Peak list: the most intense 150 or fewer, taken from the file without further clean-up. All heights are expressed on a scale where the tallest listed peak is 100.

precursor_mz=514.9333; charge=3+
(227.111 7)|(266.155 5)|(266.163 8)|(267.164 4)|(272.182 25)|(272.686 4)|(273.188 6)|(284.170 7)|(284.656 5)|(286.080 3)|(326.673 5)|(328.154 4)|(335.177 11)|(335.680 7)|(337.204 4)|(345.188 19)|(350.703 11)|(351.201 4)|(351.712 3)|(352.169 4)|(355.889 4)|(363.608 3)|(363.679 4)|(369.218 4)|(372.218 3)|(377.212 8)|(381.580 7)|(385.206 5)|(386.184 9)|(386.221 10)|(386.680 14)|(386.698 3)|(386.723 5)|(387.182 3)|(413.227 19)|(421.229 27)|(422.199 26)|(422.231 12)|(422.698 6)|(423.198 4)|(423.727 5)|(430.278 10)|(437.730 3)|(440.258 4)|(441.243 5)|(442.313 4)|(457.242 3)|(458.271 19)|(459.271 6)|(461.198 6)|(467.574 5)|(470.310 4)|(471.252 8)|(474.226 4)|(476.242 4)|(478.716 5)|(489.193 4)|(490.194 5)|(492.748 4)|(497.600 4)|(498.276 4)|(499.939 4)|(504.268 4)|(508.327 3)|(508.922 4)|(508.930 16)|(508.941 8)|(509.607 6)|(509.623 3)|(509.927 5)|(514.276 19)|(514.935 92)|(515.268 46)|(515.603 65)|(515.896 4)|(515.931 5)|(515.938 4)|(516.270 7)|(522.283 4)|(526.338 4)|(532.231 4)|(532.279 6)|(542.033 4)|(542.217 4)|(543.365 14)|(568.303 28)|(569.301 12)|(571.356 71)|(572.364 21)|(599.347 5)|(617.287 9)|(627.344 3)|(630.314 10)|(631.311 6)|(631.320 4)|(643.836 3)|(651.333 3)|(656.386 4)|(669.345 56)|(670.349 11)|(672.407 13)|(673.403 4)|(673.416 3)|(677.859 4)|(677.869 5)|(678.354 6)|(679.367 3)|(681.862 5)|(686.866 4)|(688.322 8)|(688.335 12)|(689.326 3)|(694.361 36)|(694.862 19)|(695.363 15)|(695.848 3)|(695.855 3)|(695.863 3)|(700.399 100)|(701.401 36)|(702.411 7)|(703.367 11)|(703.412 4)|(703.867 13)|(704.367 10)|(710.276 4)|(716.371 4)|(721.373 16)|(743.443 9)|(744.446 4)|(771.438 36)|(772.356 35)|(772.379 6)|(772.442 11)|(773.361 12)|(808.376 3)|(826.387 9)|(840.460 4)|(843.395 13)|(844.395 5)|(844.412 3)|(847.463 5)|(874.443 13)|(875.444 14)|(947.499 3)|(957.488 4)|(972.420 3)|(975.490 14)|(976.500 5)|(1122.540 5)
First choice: TSRLLEACTFHKH
Certainty: 99%
Modifications: none | Formula: C67H107N21O19S | Bond coverage: 12 of 12 | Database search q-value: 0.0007 | Protein: Serotransferrin (Tf, Q921I1) | Residues: 685-697 | Taxon: Mus musculus | Precursor neutral mass: 1541.778 Da
Fragment assignments:
266.16  y(2)-H2O+
284.17  y(2)+
284.66  y(4)++
335.18  y(5)++
335.68  y(5)++ 13C
345.19  b(3)+
350.70  b(6)++
351.20  b(6)++ 13C
377.21  b(7)-H2O++
386.18  int(TFH)
386.22  b(7)++
386.68  y(6)++
386.72  b(7)++ 13C
387.18  y(6)++ 13C
413.23  int(FHK)
421.23  y(3)+
422.20  y(7)++
422.23  y(3)+ 13C
422.70  y(7)++ 13C
423.20  y(7)++ 13C2
430.28  a(4)+
437.73  b(8)++
440.26  b(4)-H2O+
441.24  b(4)-NH3+
458.27  b(4)+
459.27  b(4)+ 13C
470.31  int(SRLL)
489.19  int(CTFH)
508.93  precursor-H2O+++
514.28  int(TFHK)
514.94  precursor+++
515.27  precursor+++ 13C
515.60  precursor+++ 13C2
515.94  precursor+++ 13C3
543.37  a(5)+
568.30  y(4)+
569.30  y(4)+ 13C
571.36  b(5)+
572.36  b(5)+ 13C
630.31  b(11)++
651.33  y(5)-H2O+
669.35  y(5)+
670.35  y(5)+ 13C
672.41  a(6)+
673.42  a(6)+ 13C
677.86  y(11)++
694.36  b(12)++
694.86  b(12)++ 13C
695.36  b(12)++ 13C2
695.86  b(12)++ 13C3
700.40  b(6)+
701.40  b(6)+ 13C
721.37  y(12)++
743.44  a(7)+
744.45  a(7)+ 13C
771.44  b(7)+
772.36  y(6)+
772.44  b(7)+ 13C
773.36  y(6)+ 13C
843.40  y(7)+
844.40  y(7)+ 13C
874.44  b(8)+
875.44  b(8)+ 13C
947.50  a(9)+
957.49  b(9)-H2O+
975.49  b(9)+
976.50  b(9)+ 13C

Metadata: Organism: Mus musculus. Recorded for this sample: material: plasma; extract: endogenous peptide extract. No protease digestion was performed before the peptides were measured. The peptides were measured on timsTOF HT.